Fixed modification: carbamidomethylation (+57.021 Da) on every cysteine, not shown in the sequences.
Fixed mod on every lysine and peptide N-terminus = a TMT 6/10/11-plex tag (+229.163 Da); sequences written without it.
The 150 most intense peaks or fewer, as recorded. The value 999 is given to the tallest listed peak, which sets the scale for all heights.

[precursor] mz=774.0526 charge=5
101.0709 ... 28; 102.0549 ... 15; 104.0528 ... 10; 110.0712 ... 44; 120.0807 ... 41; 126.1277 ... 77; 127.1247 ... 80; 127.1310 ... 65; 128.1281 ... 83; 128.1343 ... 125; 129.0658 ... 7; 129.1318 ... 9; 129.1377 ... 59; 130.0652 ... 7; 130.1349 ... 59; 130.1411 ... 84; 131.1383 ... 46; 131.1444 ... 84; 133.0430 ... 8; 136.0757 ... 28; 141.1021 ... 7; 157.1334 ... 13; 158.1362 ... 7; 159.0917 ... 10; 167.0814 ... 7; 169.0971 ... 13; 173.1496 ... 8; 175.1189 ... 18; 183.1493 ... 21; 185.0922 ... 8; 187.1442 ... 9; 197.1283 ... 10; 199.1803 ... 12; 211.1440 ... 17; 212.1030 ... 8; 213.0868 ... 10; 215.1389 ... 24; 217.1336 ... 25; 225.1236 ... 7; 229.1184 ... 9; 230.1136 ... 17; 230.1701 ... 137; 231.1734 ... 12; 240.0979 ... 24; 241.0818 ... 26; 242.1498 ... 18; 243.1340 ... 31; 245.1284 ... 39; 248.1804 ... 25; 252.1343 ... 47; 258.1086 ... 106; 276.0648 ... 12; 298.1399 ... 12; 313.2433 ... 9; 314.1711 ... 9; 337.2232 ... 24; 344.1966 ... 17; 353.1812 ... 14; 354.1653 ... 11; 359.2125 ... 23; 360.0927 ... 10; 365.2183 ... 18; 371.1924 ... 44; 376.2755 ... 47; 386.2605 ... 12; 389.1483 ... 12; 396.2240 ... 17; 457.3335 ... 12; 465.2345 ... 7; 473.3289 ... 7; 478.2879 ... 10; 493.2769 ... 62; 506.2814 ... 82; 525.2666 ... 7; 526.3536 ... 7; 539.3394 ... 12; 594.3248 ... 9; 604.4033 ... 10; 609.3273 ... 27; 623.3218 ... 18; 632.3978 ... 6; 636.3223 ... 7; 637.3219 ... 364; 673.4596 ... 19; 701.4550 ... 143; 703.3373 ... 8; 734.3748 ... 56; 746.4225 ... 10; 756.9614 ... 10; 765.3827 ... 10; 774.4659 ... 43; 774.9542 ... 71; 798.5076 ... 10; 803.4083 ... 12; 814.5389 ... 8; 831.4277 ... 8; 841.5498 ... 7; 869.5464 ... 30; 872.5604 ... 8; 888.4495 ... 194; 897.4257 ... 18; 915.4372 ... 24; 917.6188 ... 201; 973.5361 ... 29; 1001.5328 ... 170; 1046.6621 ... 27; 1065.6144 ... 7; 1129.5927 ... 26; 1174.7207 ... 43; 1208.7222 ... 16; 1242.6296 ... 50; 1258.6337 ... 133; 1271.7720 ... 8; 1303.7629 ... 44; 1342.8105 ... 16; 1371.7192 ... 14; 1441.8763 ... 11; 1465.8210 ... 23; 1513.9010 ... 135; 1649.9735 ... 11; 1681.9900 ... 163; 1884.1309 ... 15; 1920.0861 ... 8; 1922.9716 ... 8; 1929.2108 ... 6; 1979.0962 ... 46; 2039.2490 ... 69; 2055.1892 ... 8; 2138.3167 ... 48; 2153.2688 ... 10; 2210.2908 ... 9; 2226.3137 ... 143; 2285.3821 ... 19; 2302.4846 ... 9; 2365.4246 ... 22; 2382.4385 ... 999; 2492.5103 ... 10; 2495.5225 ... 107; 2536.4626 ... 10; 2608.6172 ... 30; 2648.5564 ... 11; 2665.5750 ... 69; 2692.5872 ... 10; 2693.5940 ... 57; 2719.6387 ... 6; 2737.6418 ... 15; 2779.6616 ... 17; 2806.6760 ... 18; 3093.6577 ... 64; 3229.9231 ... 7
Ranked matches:
1. EFMPPGLQELIPFVKPAPIEQEPSKK - confident, 99%
Formula: C170[13C]16H297N35[15N]4O46S
Theoretical neutral mass: 3865.2239 Da
Error: +0.7 ppm
Bonds covered: 21 of 25
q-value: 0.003
Protein: Serine--tRNA ligase, cytoplasmic (SARS1, P49591)
Organism: Homo sapiens
Peak labels: y(15) at 2382.4385, b(3) at 637.3219, y(4) at 917.6188, b(6) at 888.4495, b(7) at 1001.5328, y(11) at 1681.9900, int(PFVK) at 701.4550, cleaved tag at 230.1701, y(9) at 1513.9010, b(9) at 1258.6337, tag reporter at 128.1343, y(16) at 2495.5225, int(QE) at 258.1086, tag reporter at 131.1444, tag reporter at 130.1411, tag reporter at 128.1281, b(2) at 506.2814, tag reporter at 127.1247, tag reporter at 126.1277, y(12) at 2039.2490, tag reporter at 127.1310, int(PPGLQ) at 493.2769, tag reporter at 130.1349, tag reporter at 129.1377, b(4) at 734.3748, y(13) at 2138.3167, y(1) at 376.2755, int(PPG) at 252.1343, tag reporter at 131.1383, int(LQE) at 371.1924, y(7) at 1303.7629, y(6) at 1174.7207, immonium F at 120.0807, int(PF) at 245.1284, int(EL) at 243.1340, int(PFVKPA) at 869.5464, y(17) at 2608.6172, a(7) at 973.5361, immonium Q at 101.0709, a(3) at 609.3273, y(5) at 1046.6621, b(8) at 1129.5927, int(PF-CO) at 217.1336, int(EL-CO) at 215.1389, int(QE-H2O) at 240.0979, b(1) at 359.2125, y(15)-NH3 at 2365.4246, int(IP-CO) at 183.1493, y(14) at 2285.3821, int(LQ) at 242.1498, int(PPGL) at 365.2183, int(PGLQ) at 396.2240, int(QE-CO) at 230.1136, int(IP) at 211.1440, int(PFV) at 344.1966, y(18) at 2737.6418, immonium E at 102.0549, int(LQE-H2O) at 353.1812, b(10) at 1371.7192, int(PA) at 169.0971, int(VK) at 457.3335, cleaved tag iso1 at 231.1734, int(FVK) at 604.4033, int(PFVKP) at 798.5076, immonium M at 104.0528, a(2) at 478.2879, tag reporter at 129.1318, int(PS) at 185.0922, b(5) at 831.4277, int(PGLQE) at 525.2666, int(EL-H2O) at 225.1236, y(23) at 3229.9231, int(PA-CO) at 141.1021, int(PS-H2O) at 167.0814, int(KPA) at 526.3536, y(18)-H2O at 2719.6387

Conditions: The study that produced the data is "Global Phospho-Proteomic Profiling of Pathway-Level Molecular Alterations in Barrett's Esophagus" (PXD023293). Organism of origin: Homo sapiens. Conditions of this sample: material: esophageal biopsy; multiplexed: Barrett's esophagus, paired adjacent normal and non-Barrett's control biopsies. Enzyme: trypsin. The instrument used was Q Exactive HF-X. Charge deconvolution was applied to those fragments whose charge was readable.